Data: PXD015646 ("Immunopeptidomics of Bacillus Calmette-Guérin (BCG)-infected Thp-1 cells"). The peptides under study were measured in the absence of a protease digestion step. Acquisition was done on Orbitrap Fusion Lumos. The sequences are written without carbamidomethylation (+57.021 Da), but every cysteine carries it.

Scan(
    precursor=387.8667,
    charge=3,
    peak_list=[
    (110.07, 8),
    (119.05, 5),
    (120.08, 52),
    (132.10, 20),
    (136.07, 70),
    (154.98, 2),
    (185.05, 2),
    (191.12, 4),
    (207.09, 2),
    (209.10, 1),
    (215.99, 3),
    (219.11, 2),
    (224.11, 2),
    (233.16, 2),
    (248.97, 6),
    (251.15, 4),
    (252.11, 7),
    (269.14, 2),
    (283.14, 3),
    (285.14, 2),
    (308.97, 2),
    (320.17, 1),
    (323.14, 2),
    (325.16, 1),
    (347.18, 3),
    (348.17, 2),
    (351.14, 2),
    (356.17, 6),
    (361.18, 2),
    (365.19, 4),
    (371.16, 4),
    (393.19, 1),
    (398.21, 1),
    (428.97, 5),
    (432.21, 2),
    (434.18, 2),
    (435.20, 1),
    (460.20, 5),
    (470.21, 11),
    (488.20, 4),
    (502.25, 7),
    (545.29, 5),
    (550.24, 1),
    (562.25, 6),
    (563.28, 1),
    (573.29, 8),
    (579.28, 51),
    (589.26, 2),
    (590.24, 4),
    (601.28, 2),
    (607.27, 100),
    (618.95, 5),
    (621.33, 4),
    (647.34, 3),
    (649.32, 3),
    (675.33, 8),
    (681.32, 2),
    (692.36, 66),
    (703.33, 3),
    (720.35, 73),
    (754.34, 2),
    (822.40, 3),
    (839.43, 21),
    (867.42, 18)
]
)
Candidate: FAHNHLFYL (prob. 0.99)
Formula: C58H76N14O12 | Error: +1.3 ppm | Bonds covered: 7 of 8 | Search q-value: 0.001 | Protein match: Two pore channel protein 1 (TPCN1, Q9ULQ1)
Peak labels: 132.10 (y1), 219.11 (b2), 356.17 (b3), 470.21 (b4), 607.27 (b5), 720.35 (b6), 867.42 (b7), 589.26 (b5-H2O), 590.24 (b5-NH3), 703.33 (b6-NH3), 191.12 (a2), 579.28 (a5), 692.36 (a6), 839.43 (a7), 209.10 (AH internal), 224.11 (HN-CO internal), 251.15 (HL internal), 252.11 (HN internal), 323.14 (AHN internal), 365.19 (NHL internal), 398.21 (HLF internal), 460.20 (AHNH internal), 502.25 (HNHL internal), 110.07 (imm(H)), 120.08 (imm(F)), 136.07 (imm(Y))